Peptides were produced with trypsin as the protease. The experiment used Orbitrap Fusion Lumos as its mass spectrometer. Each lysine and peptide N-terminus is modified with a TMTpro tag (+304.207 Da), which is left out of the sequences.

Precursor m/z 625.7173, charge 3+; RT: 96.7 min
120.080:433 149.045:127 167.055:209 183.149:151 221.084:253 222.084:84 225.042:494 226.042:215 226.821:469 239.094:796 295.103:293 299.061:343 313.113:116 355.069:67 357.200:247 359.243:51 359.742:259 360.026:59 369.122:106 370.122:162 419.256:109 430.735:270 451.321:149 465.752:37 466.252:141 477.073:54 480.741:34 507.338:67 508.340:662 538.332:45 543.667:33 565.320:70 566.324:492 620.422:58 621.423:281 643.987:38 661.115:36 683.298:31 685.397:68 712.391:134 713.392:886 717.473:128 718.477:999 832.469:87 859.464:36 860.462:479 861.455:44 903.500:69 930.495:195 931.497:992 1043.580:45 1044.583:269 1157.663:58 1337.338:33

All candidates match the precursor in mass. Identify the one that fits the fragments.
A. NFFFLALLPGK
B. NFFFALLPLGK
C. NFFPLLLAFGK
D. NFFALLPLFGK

Best fit: B

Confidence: confident
Peak labels: imm(F) = 120.080, y4²⁺ = 359.742, b1 = 419.256, y1 = 451.321, y2 = 508.340, a2 = 538.332, b2 = 566.324, y3 = 621.423, a3 = 685.397, b3 = 713.392, y4 = 718.477, a4 = 832.469, b4 = 860.462, a5 = 903.500, b5 = 931.497, b6 = 1044.583, b7 = 1157.663